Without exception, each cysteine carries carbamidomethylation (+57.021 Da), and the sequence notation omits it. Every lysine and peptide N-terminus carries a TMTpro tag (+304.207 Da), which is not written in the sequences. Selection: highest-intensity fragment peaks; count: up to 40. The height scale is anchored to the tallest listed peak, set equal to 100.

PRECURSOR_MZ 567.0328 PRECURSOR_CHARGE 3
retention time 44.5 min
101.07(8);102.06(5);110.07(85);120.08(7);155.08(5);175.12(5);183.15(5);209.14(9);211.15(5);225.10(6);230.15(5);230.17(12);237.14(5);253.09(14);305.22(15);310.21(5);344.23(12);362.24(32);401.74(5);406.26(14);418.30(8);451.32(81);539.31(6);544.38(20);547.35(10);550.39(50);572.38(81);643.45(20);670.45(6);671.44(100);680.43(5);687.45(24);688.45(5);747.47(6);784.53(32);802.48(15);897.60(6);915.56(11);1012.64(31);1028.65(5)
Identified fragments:
m/z 101.07: Q immonium
m/z 175.12: y1
m/z 305.22: intact tag
m/z 671.44: y5
m/z 784.53: y6
m/z 802.48: b5
m/z 897.60: y7
m/z 915.56: b6
m/z 1028.65: b7
Hits:
* QLAGQLLRLRAR	90%
Mods: only the fixed ones; Formula: C68[13C]7H136N24[15N]2O18; Theoretical neutral mass: 1698.0701 Da; Precursor mass error: +3.8 ppm; Bond coverage: 4 of 11; Protein match: Protein FAM167B (Fam167b, P17257); Position in protein: 95-106; Protein's organism: Mus musculus; Residues whose order the peaks leave open: Q1-Q5, R8-A11

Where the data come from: The sample was sourced from Mus musculus. Sample details: material: medial prefrontal cortex. The enzyme used for digestion was trypsin. For these measurements the instrument was Orbitrap Fusion Lumos.